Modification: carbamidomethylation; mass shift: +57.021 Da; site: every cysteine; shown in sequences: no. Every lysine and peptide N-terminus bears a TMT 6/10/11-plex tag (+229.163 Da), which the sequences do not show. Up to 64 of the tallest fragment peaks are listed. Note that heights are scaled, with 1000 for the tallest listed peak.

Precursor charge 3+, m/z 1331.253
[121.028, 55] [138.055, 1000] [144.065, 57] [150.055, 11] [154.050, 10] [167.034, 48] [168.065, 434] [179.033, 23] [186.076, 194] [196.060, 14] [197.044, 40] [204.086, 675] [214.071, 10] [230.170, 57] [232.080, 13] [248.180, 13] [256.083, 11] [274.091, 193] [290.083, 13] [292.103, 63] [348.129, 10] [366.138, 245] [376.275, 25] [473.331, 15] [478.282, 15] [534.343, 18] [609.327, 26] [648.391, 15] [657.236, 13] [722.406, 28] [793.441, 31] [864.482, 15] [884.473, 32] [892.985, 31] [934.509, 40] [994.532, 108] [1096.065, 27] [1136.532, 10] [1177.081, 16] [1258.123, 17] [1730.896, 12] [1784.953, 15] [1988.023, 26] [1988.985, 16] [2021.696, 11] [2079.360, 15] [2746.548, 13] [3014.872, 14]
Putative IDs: {"TFMLAASWN[Glycan:HexNAc4Hex5NeuAc2]GTK picked at isotope +2": 0.90}
Mods: an N-glycan of composition HexNAc4Hex5NeuAc2 on N9
Formula: C160[13C]8H267N23[15N]2O82S
Calculated monoisotopic mass: 3988.7421 Da
Share of listed intensity explained: 88%
Backbone bonds with an ion: 8 of 11
Measured neutral mass: 3990.737 Da (M+2 peak)
Order not fixed by the main ion series: T1-F2, S7-W8, G10-T11
Peaks accounted for:
138.055,HexNAc fragment
204.086,HexNAc
168.065,HexNAc-2H2O
366.138,HexHexNAc
186.076,HexNAc-H2O
274.091,NeuAc-H2O
994.532,Y1++
292.103,NeuAc
144.065,HexNAc fragment
230.170,intact tag
793.441,b5
892.985,Y0++
722.406,b4
1096.065,Y2++
1988.023,Y1
609.327,b3
376.275,y1
534.343,y3
1258.123,Y4++
1177.081,Y3++
864.482,b6
478.282,b2
648.391,y4
1784.953,Y0
657.236,HexHexNAcNeuAc

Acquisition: Organism: Bos taurus. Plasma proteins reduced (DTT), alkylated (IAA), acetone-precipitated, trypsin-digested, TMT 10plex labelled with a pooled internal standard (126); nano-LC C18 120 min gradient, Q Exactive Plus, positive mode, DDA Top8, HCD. Conditions of this sample: strain: Holstein; material: blood plasma. Peptides were produced with trypsin as the protease. Run on Q Exactive Plus.